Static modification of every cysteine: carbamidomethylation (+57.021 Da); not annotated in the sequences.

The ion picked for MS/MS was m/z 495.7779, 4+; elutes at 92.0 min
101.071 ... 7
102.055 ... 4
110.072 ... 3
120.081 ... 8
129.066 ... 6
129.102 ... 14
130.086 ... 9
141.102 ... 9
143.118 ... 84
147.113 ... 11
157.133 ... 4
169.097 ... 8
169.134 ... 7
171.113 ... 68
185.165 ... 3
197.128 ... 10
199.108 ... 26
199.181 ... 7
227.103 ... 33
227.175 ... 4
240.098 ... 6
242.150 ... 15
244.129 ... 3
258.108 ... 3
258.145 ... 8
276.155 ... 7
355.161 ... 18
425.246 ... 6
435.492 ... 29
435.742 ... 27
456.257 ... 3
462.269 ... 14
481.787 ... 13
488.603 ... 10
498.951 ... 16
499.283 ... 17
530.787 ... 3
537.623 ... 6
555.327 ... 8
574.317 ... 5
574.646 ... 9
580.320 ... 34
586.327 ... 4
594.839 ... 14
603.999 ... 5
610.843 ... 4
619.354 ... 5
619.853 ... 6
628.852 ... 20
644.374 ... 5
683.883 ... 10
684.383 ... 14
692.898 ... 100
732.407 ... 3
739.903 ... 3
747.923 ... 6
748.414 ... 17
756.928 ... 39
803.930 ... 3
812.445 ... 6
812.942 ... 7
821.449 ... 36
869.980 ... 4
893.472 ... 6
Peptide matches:
1. GLAPEQPVTLRASLRDEK	0.99
Elemental formula: C85H146N26O28; Theoretical neutral mass: 1979.0800 Da; Observed mass: 1979.082 Da
Marked peaks: immonium Q (101.071), immonium E (102.055), y1-H2O+ (129.102), y1-NH3+ (130.086), internal AP-CO (141.102), a2+ (143.118), y1+ (147.113), internal AP (169.097), internal PV-CO (169.134), b2+ (171.113), internal PV (197.128), internal PE-CO (199.108), internal PE (227.103), internal EQ-H2O (240.098), b3+ (242.150), internal EQ (258.108), y2-H2O+ (258.145), y2+ (276.155), internal PEQ (355.161), y15++++ (435.492), y15++++ M+1 (435.742), y12+++ (462.269), y15+++ (580.320), y10-NH3++ (586.327), y10++ (594.839), y16+++ (603.999), y11++ (644.374), y12-NH3++ (684.383), y12++ (692.898), y13-H2O++ (747.923), y13-NH3++ (748.414), y13++ (756.928), y14-H2O++ (812.445), y14-NH3++ (812.942), y14++ (821.449), y15++ (869.980), b9+ (893.472)

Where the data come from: The sample derives from Homo sapiens. The sample: method: Q Exactive, LC-MS/MS. Proteolysis was carried out with trypsin. Peptides were fragmented with HCD.